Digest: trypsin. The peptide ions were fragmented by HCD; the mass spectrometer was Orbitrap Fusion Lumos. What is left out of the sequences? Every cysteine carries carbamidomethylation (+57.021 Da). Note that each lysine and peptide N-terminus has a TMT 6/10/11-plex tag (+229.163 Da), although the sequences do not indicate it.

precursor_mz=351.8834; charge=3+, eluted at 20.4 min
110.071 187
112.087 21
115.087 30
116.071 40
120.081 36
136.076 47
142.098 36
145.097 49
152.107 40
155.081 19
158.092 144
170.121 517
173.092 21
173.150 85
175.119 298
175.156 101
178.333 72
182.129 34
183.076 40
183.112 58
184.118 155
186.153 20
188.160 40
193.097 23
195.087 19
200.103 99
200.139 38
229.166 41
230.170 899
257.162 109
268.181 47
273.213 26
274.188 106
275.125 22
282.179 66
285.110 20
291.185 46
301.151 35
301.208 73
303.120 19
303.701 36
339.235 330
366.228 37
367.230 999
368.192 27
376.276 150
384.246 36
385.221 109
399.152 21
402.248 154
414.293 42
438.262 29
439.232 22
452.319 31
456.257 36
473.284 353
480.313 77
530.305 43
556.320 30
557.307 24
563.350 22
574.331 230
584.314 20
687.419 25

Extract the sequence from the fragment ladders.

A precursor at m/z 351.8834 with charge 3+ means a neutral mass of 1052.628 Da.

With water plus a proton (19.018) as the starting point, the y ladder from the C-terminus reads:
y1 175.119: +156.101 = R
y2 274.188: +99.069 = V
y3 402.248: +128.060 = Q
y4 473.284: +71.036 = A
y5 574.331: +101.047 = T
y6 687.419: +113.088 = L/I
Beyond the last y ion, up to the whole peptide (MH+): 366.22 = H with the terminal +229.16

b series, read from the N-terminus, beginning at a proton (1.007):
b1 367.230: +366.223 = H with the terminal +229.16
b2 480.313: +113.083 = L/I

The peptide assignment is HLTAQVR, for which the calculated mass is 1052.629 Da. The masses do not tell L from I, so that choice is not read from the ladders.

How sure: 0.99
Fragment matches: {"110.071": "immonium H", "112.087": "immonium R-NH3", "145.097": "internal-TA-CO", "155.081": "internal-TA-H2O", "158.092": "y1-NH3", "173.092": "internal-TA", "175.119": "y1", "184.118": "b1(2+)", "200.103": "internal-AQ", "230.170": "tag ion", "257.162": "y2-NH3", "274.188": "y2", "282.179": "b3-H2O(2+)", "291.185": "b3(2+)", "301.151": "internal-TAQ", "339.235": "a1", "367.230": "b1", "385.221": "y3-NH3", "402.248": "y3", "452.319": "a2", "456.257": "y4-NH3", "473.284": "y4", "480.313": "b2", "556.320": "y5-H2O", "557.307": "y5-NH3", "563.350": "b3-H2O", "574.331": "y5", "687.419": "y6"}